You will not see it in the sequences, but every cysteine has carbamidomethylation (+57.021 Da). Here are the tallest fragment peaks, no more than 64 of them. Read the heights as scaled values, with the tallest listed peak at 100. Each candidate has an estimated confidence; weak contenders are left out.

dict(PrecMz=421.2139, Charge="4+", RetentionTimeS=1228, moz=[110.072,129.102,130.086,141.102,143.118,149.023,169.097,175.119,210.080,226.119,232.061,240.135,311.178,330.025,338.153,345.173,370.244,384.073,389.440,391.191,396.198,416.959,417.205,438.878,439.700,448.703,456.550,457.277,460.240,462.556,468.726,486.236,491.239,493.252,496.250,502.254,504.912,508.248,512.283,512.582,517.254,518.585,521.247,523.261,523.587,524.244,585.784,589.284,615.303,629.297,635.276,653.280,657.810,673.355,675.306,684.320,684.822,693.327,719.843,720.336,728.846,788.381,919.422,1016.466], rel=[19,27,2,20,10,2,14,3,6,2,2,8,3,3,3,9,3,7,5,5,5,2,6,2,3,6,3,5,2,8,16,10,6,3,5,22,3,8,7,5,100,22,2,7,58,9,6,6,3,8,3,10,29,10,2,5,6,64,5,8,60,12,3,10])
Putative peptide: KPAAGSHPSRWAGM[Oxidation]GR
Conf.: very strong, 98%
Alternative assignments: none
Molecular formula: C71H112N26O20S; Calculated monoisotopic mass: 1680.8267 Da; Mass error: -0.1 ppm; Intensity explained: 54%; Measured neutral mass: 1680.826 Da
Marked peaks:
  517.254 y9++
  728.846 y14++
  657.810 y12++
  518.585 y15+++
  141.102 int PA-CO
  110.072 imm(H)
  468.726 y8++
  169.097 int PA
  486.236 y14+++
  1016.466 y9-NH3
  345.173 y9+++
  508.248 y9-H2O++
  462.556 y13+++
  240.135 int PAA
  629.297 y11++
  720.336 y14-NH3++
  512.283 b6
  684.822 y13-NH3++
  585.784 y10++
  684.320 y13-H2O++
  719.843 y14-H2O++
  919.422 y8-NH3
  175.119 y1
  416.959 precursor-NH3++++
  521.247 int PAAGSH
  438.878 y12+++

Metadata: The sample comes from Homo sapiens. The protein sample was treated with trypsin for digestion. The fragmentation method was HCD.